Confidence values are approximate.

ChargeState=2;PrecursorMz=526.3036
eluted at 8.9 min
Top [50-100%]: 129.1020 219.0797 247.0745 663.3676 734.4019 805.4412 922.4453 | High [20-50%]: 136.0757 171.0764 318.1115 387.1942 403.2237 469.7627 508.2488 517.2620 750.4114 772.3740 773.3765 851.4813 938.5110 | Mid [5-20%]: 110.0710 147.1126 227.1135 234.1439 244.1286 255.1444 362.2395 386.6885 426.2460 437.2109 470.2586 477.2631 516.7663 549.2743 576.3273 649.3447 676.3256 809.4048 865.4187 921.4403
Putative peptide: ISTSKLTSSK
Match confidence: fairly high
Mods: none
Mass error: +0.5 ppm
Bond coverage: 4 of 9
Source protein: Tetratricopeptide repeat protein (Amuc_1443, B2UKZ2)
Protein positions: 76-85
Organism: Akkermansia muciniphila
Stretches of unproven order: T3-S8
Explained peaks: 129.1020 y(1)-H2O, 147.1126 y(1), 234.1439 y(2), 426.2460 y(8) 2+, 469.7627 y(9) 2+, 851.4813 y(8), 938.5110 y(9)

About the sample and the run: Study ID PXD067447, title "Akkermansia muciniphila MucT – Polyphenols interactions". The biological material was derived from Akkermansia muciniphila ATCC BAA-835. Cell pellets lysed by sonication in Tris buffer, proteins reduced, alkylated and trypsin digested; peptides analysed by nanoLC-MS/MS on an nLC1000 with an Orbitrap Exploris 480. Enzyme: trypsin. MS2 spectra: HCD, acquired on Orbitrap Exploris 480.